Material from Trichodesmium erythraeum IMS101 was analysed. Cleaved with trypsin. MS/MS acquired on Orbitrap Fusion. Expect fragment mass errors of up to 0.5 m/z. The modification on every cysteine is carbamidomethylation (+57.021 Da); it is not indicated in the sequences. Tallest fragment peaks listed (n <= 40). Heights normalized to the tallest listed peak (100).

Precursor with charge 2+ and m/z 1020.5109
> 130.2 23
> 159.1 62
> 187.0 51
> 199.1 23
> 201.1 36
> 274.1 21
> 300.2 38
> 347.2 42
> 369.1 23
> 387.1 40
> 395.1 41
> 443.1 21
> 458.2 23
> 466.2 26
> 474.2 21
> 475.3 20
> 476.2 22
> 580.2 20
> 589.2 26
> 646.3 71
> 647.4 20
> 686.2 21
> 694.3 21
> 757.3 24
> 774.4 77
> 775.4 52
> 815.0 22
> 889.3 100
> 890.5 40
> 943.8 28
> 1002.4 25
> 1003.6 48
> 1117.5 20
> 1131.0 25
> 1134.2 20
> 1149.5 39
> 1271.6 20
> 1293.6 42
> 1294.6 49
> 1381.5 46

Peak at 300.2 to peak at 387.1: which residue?
It works out to 86.9, which fits serine (S) (residue mass 87.0).

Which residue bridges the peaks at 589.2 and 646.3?
The interval measures 57.1 and matches glycine (G), residue mass 57.0.

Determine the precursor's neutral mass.
2039.007 Da = 2 × (m/z − 1.00728).

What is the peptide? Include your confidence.
#1 SVISADSSGSFIDGAGLESLK, very high

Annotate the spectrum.
159.1 a2, 187.0 b2, 300.2 b3, 347.2 y3, 369.1 b4-H2O, 387.1 b4, 458.2 b5, 476.2 y4, 589.2 y5, 646.3 y6, 757.3 y8-NH3, 774.4 y8, 889.3 y9, 890.5 y9 isotope, 1002.4 y10, 1149.5 y11, 1293.6 y13

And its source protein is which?
Phycobilisome protein (Tery_0984, Q117G0), residues 8 to 28.

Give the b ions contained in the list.
b2, b3, b4 and b5.

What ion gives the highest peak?
m/z 889.3 is due to y9, that is, the last 9 residues (DGAGLESLK), charge 1+.

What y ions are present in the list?
y3, y4, y5, y6, y8, y9, y10, y11 and y13.